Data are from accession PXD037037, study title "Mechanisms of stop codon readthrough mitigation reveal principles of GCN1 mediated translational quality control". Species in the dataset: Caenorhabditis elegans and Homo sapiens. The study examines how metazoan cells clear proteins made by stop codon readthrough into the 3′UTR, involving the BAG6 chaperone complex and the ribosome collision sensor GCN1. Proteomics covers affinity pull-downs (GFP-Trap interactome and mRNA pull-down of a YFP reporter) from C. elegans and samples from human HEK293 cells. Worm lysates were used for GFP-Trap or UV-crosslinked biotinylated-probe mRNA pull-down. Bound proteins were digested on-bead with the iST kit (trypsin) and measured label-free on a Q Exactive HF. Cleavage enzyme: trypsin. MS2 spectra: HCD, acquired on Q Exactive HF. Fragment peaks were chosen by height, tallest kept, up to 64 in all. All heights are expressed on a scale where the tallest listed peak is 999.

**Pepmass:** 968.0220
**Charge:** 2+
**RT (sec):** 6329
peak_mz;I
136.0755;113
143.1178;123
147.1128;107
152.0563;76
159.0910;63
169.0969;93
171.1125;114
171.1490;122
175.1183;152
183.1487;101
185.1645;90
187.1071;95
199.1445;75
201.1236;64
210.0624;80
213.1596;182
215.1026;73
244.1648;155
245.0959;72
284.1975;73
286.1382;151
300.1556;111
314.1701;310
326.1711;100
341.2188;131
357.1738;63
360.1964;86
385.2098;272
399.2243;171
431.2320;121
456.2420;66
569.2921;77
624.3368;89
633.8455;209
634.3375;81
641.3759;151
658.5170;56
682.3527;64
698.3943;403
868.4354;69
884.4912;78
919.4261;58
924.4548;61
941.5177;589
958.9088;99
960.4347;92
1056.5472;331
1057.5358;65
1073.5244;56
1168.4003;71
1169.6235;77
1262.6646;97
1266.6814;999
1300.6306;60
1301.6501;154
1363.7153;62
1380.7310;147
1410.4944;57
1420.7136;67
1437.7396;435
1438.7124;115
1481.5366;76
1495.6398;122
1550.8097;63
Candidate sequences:
  VVDALGNPIDGK(+58.01)GPIANAR	75%
Fragment annotation: 175.12 (y1); 360.20 (y3); 431.23 (y4); 641.38 (y6); 698.39 (y7); 884.49 (y8); 941.52 (y9); 1056.55 (y10); 1169.62 (y11); 1266.68 (y12); 633.85 (y12^2); 1380.73 (y13); 1437.74 (y14); 1550.81 (y15); 199.14 (b2); 314.17 (b3); 385.21 (b4); 624.34 (y6-NH3); 1363.72 (y13-NH3); 682.35 (y13-NH3^2); 1420.71 (y14-NH3); 171.15 (a2); 143.12 (internal LG-CO); 171.11 (internal LG); 187.11 (internal VD-CO); 215.10 (internal VD); 286.14 (internal VDA); 300.16 (internal DAL); 326.17 (internal PID); 357.17 (internal DALG); 399.22 (internal VDAL); 569.29 (internal PIDGK(+58.01))